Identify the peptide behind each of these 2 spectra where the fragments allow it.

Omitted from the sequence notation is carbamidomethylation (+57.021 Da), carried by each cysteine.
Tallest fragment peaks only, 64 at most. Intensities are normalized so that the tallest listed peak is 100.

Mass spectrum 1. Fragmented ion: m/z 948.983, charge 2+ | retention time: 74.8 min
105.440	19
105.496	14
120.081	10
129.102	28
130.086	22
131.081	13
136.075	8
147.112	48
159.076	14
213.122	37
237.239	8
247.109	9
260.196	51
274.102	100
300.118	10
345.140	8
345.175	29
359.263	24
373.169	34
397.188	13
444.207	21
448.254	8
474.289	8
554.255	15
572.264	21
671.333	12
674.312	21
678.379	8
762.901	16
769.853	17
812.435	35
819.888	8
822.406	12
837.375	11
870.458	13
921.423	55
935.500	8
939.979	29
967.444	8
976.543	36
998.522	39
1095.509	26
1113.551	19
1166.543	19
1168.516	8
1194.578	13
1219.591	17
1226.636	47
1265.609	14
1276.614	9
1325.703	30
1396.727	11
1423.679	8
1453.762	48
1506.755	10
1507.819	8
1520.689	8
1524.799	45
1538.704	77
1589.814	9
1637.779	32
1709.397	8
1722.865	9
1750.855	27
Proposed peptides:
1. SADVAGAVIDGAGLGFDVLK, carrying a sodium ion in place of a proton (+21.982 Da) at an undetermined site - 90%
Peak identities:
147.112 y1
260.196 y2
359.263 y3
474.289 y4
678.379 y6
976.543 y10
1113.551 y11
1226.636 y12
1325.703 y13
1396.727 y14
1453.762 y15
1524.799 y16
762.901 y16^2
812.435 y17^2
159.076 b2
274.102 b3
373.169 b4
444.207 b5
572.264 b7
671.333 b8
921.423 b10
1219.591 b14
1276.614 b15
1423.679 b16
1538.704 b17
1637.779 b18
1750.855 b19
129.102 y1-H2O
130.086 y1-NH3
554.255 b7-H2O
1520.689 b17-H2O
131.081 a2
345.175 a4
1722.865 a19
939.979 p-H2O^2
120.081 imm(F)

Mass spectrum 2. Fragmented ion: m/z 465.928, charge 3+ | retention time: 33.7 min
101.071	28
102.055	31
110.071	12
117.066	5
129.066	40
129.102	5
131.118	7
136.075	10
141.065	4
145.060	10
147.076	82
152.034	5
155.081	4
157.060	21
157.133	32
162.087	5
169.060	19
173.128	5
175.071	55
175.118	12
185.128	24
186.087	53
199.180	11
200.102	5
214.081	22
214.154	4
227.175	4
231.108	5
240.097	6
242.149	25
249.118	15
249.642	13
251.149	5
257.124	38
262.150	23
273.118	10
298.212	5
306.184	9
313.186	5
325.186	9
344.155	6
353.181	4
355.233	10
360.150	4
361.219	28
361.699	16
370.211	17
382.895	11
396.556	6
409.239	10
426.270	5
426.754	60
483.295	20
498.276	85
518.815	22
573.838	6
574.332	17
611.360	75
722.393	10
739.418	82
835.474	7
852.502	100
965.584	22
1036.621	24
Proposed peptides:
1. IQLQQQQQQPR via the M+1 peak - 35%
Peak identities:
175.118 y1
242.149 b2
355.233 b3
483.295 b4
611.360 b5
739.418 b6
722.393 b6-NH3
214.154 a2
101.071 imm(Q)

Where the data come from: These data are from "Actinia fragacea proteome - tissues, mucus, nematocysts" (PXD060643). The sample material stems from Actinia fragacea. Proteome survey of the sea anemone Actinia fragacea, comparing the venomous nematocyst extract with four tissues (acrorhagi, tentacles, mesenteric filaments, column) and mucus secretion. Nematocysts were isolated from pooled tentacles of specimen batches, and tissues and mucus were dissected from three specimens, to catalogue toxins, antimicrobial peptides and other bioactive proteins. Conditions of this sample: extract: SDT buffer protein extract, trypsin digest. The digest was prepared with trypsin. Instrument: Q Exactive HF, HCD.